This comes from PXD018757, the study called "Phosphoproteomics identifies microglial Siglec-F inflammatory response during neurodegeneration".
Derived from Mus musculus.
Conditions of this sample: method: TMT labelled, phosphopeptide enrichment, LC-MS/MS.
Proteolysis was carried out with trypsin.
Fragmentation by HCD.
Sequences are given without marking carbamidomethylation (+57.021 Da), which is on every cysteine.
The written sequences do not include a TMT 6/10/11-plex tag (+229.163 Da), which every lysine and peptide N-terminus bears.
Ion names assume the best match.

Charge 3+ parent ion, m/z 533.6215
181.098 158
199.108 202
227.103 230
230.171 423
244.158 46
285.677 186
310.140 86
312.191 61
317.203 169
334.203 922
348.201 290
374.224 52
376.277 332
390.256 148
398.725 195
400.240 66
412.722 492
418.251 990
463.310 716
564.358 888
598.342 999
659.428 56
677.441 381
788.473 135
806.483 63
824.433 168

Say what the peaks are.
181.098 (TP-H2O internal) | 199.108 (TP internal) | 227.103 (PE internal) | 230.171 (intact tag) | 317.203 (b1) | 376.277 (y1) | 390.256 (a2) | 400.240 (b2-H2O) | 418.251 (b2) | 463.310 (y2) | 564.358 (y3) | 598.342 (b4-H3PO4) | 659.428 (y4-H2O) | 677.441 (y4) | 788.473 (y5-H2O) | 806.483 (y5) | 824.433 (b6-H3PO4)

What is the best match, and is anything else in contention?
STPT(+79.97)PELTSK
Confidence: highly likely, 95%
Other contenders: none close